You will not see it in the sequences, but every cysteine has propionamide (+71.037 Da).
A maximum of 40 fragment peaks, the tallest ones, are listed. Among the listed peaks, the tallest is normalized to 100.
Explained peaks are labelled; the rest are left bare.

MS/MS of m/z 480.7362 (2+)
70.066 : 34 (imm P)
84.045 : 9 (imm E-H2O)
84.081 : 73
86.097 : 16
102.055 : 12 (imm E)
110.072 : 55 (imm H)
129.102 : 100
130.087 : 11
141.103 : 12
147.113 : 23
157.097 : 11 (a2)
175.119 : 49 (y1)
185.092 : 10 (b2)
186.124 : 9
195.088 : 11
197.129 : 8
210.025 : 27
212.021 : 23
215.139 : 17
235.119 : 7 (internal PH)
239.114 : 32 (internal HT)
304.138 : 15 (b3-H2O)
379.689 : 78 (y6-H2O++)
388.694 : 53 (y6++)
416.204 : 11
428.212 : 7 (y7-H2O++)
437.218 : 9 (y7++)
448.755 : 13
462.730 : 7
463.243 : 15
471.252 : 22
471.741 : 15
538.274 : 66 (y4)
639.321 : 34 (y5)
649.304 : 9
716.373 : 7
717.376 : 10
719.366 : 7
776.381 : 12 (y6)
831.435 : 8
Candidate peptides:
  SPHTPHER, 0.99
Modifications: none; Formula: C40H61N15O13; Calculated mass: 959.4573 Da; Precursor error: +0.5 ppm; Matched intensity: 52%; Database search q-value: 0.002; From protein: Prolyl 3-hydroxylase 3 (P3H3, Q8IVL6); Protein's organism: Homo sapiens

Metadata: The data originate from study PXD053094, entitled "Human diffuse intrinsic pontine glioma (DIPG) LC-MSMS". Taxonomy: Homo sapiens. The sample: material: anti-Flag immunoprecipitate from whole-cell lysate; extract: Flag affinity pull-down, SDS-PAGE gel bands. Cleavage enzyme: trypsin. Run on Q Exactive HF, fragmented with HCD.